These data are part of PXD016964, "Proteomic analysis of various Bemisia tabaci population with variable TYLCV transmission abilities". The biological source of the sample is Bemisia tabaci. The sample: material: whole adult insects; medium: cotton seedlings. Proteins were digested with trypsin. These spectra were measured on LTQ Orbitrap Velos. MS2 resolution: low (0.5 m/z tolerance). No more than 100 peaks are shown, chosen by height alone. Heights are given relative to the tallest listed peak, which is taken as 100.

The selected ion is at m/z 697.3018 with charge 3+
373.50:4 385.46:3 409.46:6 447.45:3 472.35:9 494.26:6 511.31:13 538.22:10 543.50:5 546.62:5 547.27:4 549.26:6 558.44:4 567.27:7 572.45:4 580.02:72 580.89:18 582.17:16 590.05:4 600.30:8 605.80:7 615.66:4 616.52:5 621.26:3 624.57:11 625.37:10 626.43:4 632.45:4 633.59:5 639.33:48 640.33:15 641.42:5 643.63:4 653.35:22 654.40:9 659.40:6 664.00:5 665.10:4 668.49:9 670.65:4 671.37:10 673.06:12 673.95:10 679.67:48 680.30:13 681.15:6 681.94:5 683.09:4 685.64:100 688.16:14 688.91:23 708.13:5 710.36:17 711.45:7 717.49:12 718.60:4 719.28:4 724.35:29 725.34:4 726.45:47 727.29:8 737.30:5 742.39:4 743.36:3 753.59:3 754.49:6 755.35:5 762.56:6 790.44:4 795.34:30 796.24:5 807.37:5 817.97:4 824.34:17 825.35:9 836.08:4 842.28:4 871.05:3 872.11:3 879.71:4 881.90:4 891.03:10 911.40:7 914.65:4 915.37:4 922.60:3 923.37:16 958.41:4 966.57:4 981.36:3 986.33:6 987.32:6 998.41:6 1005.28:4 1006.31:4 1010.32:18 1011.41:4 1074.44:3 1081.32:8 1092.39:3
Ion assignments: y4 511.31 | y5 582.17 | y6 639.33 | y7 710.36 | y8 824.34 | y9 911.40 | y10 998.41 | y13²⁺ 668.49 | y18²⁺ 923.37 | b6 567.27 | b9 842.28 | b11 1092.39 | b15²⁺ 726.45 | b19²⁺ 891.03 | b15-H2O²⁺ 717.49 | y6 iso1 640.33 | y7 iso1 711.45 | y8 iso1 825.35
Best candidate: TGSSSFSTSYSSSNAGANSYK
ID confidence: confident
Runners-up: none in contention
Modifications: none
From protein: Uncharacterized protein (BEMITA_LOCUS13450, A0A9P0APT0)
Taxon: Bemisia tabaci
Order not fixed by the main ion series: T1-S3, S4-F6, S7-T8, Y10-S11, N18-S19, Y20-K21